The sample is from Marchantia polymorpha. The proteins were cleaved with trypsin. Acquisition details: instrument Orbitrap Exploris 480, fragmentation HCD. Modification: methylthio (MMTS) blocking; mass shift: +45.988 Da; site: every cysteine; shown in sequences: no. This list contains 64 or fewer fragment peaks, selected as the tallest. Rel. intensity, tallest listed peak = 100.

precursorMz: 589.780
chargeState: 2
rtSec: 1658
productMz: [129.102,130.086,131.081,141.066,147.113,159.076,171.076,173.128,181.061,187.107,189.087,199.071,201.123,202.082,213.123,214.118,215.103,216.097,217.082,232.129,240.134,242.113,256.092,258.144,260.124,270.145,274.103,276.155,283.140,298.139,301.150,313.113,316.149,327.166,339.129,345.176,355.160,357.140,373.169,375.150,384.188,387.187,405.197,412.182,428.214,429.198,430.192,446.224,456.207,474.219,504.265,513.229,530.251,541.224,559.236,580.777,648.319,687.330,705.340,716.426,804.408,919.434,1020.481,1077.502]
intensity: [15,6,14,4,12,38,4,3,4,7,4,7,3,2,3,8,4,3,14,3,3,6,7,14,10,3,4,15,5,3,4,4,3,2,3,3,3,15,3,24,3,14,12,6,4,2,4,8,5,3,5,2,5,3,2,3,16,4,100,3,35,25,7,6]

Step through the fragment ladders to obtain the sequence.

Precursor (2+) at m/z 589.780: neutral mass 1177.545 Da.

y ions read from the C-terminal end; the starting point is water plus a proton (19.018):
y1 147.113: +128.095 = K
y2 276.155: +129.042 = E
y3 405.197: +129.042 = E
y4 504.265: +99.068 = V
y6 648.319: +144.054 = maybe G + S; order not shown
y7 705.340: +57.021 = G
y8 804.408: +99.068 = V
y9 919.434: +115.026 = D
y10 1020.481: +101.047 = T
y11 1077.502: +57.021 = G
Final y -> MH+: 101.05 = T

b ions: N-terminus first, starting mass one proton (1.007):
b2 159.076: +158.069 = maybe A + S, or G + T; order not shown
b3 260.124: +101.048 = T
b4 375.150: +115.026 = D
b5 474.219: +99.069 = V

These singly charged ions give only part of the sequence: TGTDVG(144.054 Da)VEEK.

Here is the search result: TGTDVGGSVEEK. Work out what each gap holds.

GS accounts for the 144.054 gap (calc. 144.053).
Its calculated mass is 1177.546 Da, and the precursor gives 1177.545.

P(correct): 99%
Annotated peaks:
m/z 705.340: y7
m/z 159.076: b2
m/z 804.408: y8
m/z 919.434: y9
m/z 375.150: b4
m/z 648.319: y6
m/z 129.102: y1-18
m/z 276.155: y2
m/z 357.140: b4-18
m/z 131.081: a2
m/z 258.144: y2-18
m/z 387.187: y3-18
m/z 217.082: internal-TD
m/z 147.113: y1
m/z 405.197: y3
m/z 260.124: b3
m/z 446.224: a5
m/z 214.118: internal-VGG
m/z 1020.481: y10
m/z 256.092: internal-GTD-18
m/z 199.071: internal-TD-18
m/z 187.107: internal-SV
m/z 130.086: y1-17
m/z 1077.502: y11
m/z 242.113: b3-18
m/z 530.251: y11-18^2
m/z 456.207: b5-18
m/z 504.265: y4
m/z 215.103: internal-DV
m/z 687.330: y7-18
m/z 274.103: internal-GTD
m/z 141.066: b2-18
m/z 189.087: internal-TD-28
m/z 301.150: internal-VGGS
m/z 232.129: a3
m/z 474.219: b5
m/z 580.777: p-18^2
m/z 316.149: y6-17^2
m/z 373.169: internal-GTDV
m/z 513.229: b6-18
m/z 202.082: internal-GGS